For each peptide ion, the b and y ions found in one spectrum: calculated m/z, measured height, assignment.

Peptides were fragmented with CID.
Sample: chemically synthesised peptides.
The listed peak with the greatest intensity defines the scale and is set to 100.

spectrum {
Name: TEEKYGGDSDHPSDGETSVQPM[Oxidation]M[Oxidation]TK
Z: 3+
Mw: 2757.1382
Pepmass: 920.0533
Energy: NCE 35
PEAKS
360.140/9 = b3
488.235/9 = b4
610.247/18 = b11^2+
639.284/77 = y5
651.298/23 = b5
702.289/9 = b13^2+
759.803/73 = b14^2+
767.343/18 = y6
770.337/64 = y14^2+
788.313/9 = b15^2+
838.866/18 = y15^2+
852.835/18 = b16^2+
866.411/18 = y7
880.368/45 = b8
896.380/9 = y16^2+
903.358/27 = b17^2+
939.896/32 = y17^2+
946.874/5 = b18^2+
953.443/18 = y8
996.409/41 = b19^2+
997.409/23 = y18^2+
1025.920/5 = y19^2+
1054.491/91 = y9
1060.438/100 = b20^2+
1082.427/23 = b10
1135.962/77 = y21^2+
1182.482/5 = b22^2+
1183.533/9 = y10
1200.010/18 = y22^2+
1219.486/59 = b11
1240.555/36 = y11
1264.531/9 = y23^2+
1442.614/5 = y13
1539.667/14 = y14
}

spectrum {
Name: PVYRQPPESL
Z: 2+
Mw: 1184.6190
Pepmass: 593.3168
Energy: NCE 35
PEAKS
197.128/9 = b2
219.134/8 = y2
322.679/4 = b5^2+
348.177/3 = y3
360.192/5 = b3
371.206/9 = b6^2+
413.725/3 = y7^2+
419.732/9 = b7^2+
445.229/17 = y4
484.253/58 = b8^2+
495.256/4 = y8^2+
516.293/32 = b4
527.769/86 = b9^2+
542.282/100 = y5
644.352/95 = b5
670.341/18 = y6
741.404/28 = b6
826.442/23 = y7
838.457/3 = b7
967.500/29 = b8
989.505/64 = y8
1054.532/4 = b9
1088.573/5 = y9
}

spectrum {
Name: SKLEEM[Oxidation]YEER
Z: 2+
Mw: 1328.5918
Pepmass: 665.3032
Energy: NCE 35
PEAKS
216.134/16 = b2
294.155/4 = b5^2+
304.162/30 = y2
329.218/16 = b3
433.204/7 = y3
436.676/1 = y6^2+
458.261/14 = b4
501.198/3 = y7^2+
557.740/5 = y8^2+
578.247/1 = b9^2+
587.304/16 = b5
596.267/18 = y4
621.787/12 = y9^2+
734.339/1 = b6
743.303/32 = y5
872.345/37 = y6
897.402/7 = b7
1001.388/60 = y7
1026.445/33 = b8
1114.472/100 = y8
1155.487/5 = b9
}

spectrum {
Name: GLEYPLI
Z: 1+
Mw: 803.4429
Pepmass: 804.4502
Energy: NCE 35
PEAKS
245.186/1 = y2
300.155/3 = b3
342.239/100 = y3
463.219/10 = b4
505.302/21 = y4
560.271/5 = b5
673.356/39 = b6
}

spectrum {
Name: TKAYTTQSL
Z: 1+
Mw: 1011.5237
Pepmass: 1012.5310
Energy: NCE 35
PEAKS
347.193/3 = y3
448.240/5 = y4
464.250/15 = b4
549.288/13 = y5
565.298/47 = b5
666.346/49 = b6
712.351/29 = y6
783.388/12 = y7
794.404/100 = b7
881.436/91 = b8
911.483/4 = y8
}

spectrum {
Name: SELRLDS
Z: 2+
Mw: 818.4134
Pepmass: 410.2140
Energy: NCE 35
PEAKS
217.082/53 = b2
221.077/5 = y2
243.637/1 = b4^2+
245.635/1 = y4^2+
300.179/2 = b5^2+
330.166/6 = b3
334.161/3 = y3
357.693/33 = b6^2+
366.698/2 = y6^2+
486.267/43 = b4
490.262/17 = y4
599.351/10 = b5
603.346/100 = y5
714.378/27 = b6
732.389/2 = y6
}

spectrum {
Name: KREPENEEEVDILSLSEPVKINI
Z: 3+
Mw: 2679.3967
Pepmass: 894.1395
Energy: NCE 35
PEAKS
359.229/2 = y3
487.324/6 = y4
506.806/1 = y9^2+
571.260/2 = b9^2+
620.794/3 = b10^2+
640.341/1 = b5
678.307/14 = b11^2+
683.445/32 = y6
720.919/1 = y13^2+
734.849/12 = b12^2+
754.384/1 = b6
770.453/1 = y14^2+
791.391/39 = b13^2+
812.488/31 = y7
834.975/28 = y15^2+
883.427/4 = b7
899.520/8 = y8
934.965/34 = b16^2+
999.487/100 = b17^2+
1012.469/8 = b8
1048.013/2 = b18^2+
1097.547/55 = b19^2+
1099.636/13 = y10
1141.512/1 = b9
1161.595/46 = b20^2+
1212.720/5 = y11
1218.137/83 = b21^2+
1240.580/1 = b10
1276.658/18 = y22^2+
1325.804/3 = y12
1355.607/2 = b11
}

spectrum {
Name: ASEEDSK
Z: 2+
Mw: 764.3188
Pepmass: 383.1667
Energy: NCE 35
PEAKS
147.113/5 = y1
159.076/27 = b2
234.145/42 = y2
288.119/3 = b3
304.132/5 = y5^2+
347.648/15 = y6^2+
349.172/5 = y3
417.162/3 = b4
478.214/22 = y4
532.189/24 = b5
607.257/100 = y5
619.221/3 = b6
694.289/19 = y6
}

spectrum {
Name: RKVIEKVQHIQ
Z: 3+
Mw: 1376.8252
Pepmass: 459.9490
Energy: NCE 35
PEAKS
147.076/12 = y1
249.182/1 = b4^2+
260.160/10 = y2
285.203/1 = b2
312.677/2 = y5^2+
313.703/1 = b5^2+
376.724/5 = y6^2+
377.750/15 = b6^2+
384.272/1 = b3
397.219/6 = y3
427.285/7 = b7^2+
441.246/2 = y7^2+
491.314/3 = b8^2+
497.356/4 = b4
525.278/4 = y4
547.322/1 = y9^2+
559.843/40 = b9^2+
611.369/1 = y10^2+
616.385/100 = b10^2+
624.346/12 = y5
626.398/12 = b5
752.441/2 = y6
754.493/3 = b6
}

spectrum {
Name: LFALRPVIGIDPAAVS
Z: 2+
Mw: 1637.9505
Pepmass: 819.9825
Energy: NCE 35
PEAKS
444.245/6 = y5
445.281/1 = b4
559.272/5 = y6
601.382/8 = b5
654.388/1 = y13^2+
682.408/4 = b13^2+
717.927/51 = b14^2+
729.378/4 = y8
767.461/100 = b15^2+
797.503/5 = b7
842.462/4 = y9
910.587/11 = b8
967.609/2 = b9
1038.583/6 = y11
1080.693/18 = b10
1194.684/2 = y12
1195.720/15 = b11
1363.810/2 = b13
1434.847/2 = b14
}

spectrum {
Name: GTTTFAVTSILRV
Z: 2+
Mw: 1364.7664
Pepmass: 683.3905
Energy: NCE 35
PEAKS
274.187/4 = y2
387.271/4 = y3
500.355/8 = y4
508.240/2 = b5
553.832/2 = y10^2+
579.277/2 = b6
587.388/9 = y5
604.356/5 = y11^2+
624.851/100 = b12^2+
654.880/2 = y12^2+
688.435/3 = y6
779.393/5 = b8
787.504/5 = y7
858.541/8 = y8
866.425/3 = b9
979.509/1 = b10
1005.609/3 = y9
1092.594/4 = b11
}

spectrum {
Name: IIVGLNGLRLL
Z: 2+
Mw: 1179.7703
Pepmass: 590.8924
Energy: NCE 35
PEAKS
227.175/27 = b2
245.186/14 = y2
326.244/11 = b3
383.265/9 = b4
399.763/2 = y7^2+
401.287/26 = y3
428.274/2 = y8^2+
468.803/100 = b9^2+
477.808/65 = y9^2+
496.349/19 = b5
514.371/9 = y4
525.345/66 = b10^2+
534.350/8 = y10^2+
571.393/34 = y5
610.392/8 = b6
667.414/5 = b7
685.436/42 = y6
780.498/16 = b8
798.520/11 = y7
855.541/48 = y8
936.599/46 = b9
954.609/68 = y9
1049.683/8 = b10
}

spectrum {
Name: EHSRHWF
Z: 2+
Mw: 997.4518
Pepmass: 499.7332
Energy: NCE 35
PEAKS
166.086/69 = y1
255.625/2 = b4^2+
267.109/92 = b2
323.166/1 = y4^2+
352.166/13 = y2
354.141/3 = b3
366.682/22 = y5^2+
417.194/100 = b6^2+
435.212/4 = y6^2+
489.224/4 = y3
510.242/1 = b4
645.326/2 = y4
647.301/1 = b5
732.358/88 = y5
833.380/94 = b6
869.417/2 = y6
}

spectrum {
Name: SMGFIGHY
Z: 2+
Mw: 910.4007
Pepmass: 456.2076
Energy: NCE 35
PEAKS
182.081/23 = y1
219.080/27 = b2
245.126/1 = y4^2+
276.101/6 = b3
319.140/2 = y2
347.171/2 = y6^2+
365.671/20 = b7^2+
376.162/16 = y3
412.692/7 = y7^2+
423.170/17 = b4
489.246/25 = y4
536.254/11 = b5
593.275/3 = b6
636.314/7 = y5
693.336/100 = y6
730.334/9 = b7
}